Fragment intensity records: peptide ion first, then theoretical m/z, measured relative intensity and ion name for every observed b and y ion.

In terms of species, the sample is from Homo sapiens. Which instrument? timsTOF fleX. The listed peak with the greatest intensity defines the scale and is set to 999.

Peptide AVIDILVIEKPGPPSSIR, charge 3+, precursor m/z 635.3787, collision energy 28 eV
328.690 831 y6^2
399.224 563 b4
405.727 543 y8^2
512.308 483 b5
534.296 389 y10^2
590.838 436 y11^2
625.392 429 b6
640.372 161 y12^2
656.373 456 y6
696.914 999 y13^2
713.394 168 y7
721.935 483 b14^2
724.460 382 b7
753.456 355 y14^2
810.447 510 y8
810.970 449 y15^2
837.544 349 b8
867.512 711 y16^2
917.046 436 y17^2
938.542 510 y9
966.587 74 b9
1067.584 295 y10
1180.668 161 y11

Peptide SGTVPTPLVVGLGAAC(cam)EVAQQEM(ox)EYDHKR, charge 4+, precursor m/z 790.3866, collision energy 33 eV
345.177 92 b4
424.206 500 y6^2
440.273 132 y3
543.277 357 b6
753.414 581 b8
839.878 520 y13^2
852.483 398 b9
919.893 724 y14^2
955.412 744 y15^2
990.931 938 y16^2
1008.572 785 b11
1019.441 775 y17^2
1075.983 571 y18^2
1104.494 520 y19^2
1121.656 520 b12
1123.484 387 y8
1154.028 999 y20^2
1178.678 459 b13

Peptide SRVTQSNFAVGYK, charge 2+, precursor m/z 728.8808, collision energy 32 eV
367.198 544 y3
466.266 500 y4
537.303 311 y5
572.315 100 b5
659.347 477 b6
684.372 111 y6
773.390 966 b7
885.446 366 y8
920.458 366 b8
991.496 999 b9
1013.505 577 y9
1090.564 511 b10
1114.553 666 y10
1147.585 255 b11
1310.649 544 b12

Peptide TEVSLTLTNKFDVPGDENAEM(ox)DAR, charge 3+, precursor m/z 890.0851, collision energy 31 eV
246.156 253 y2
361.183 415 y3
508.218 281 y4
544.303 471 b10^2
610.746 999 y11^2
631.330 746 b6
637.261 295 y5
675.351 345 b12^2
708.298 380 y6
717.794 542 y13^2
724.885 506 b13^2
744.414 563 b7
773.412 485 b14^2
822.341 457 y7
859.436 598 b16^2
912.397 317 y16^2
951.384 162 y8
962.921 218 y17^2
1016.497 429 b19^2
1019.463 471 y18^2
1069.987 394 y19^2
1087.599 289 b10
1219.579 380 y22^2
1220.485 352 y11
1349.695 63 b12
1448.763 155 b13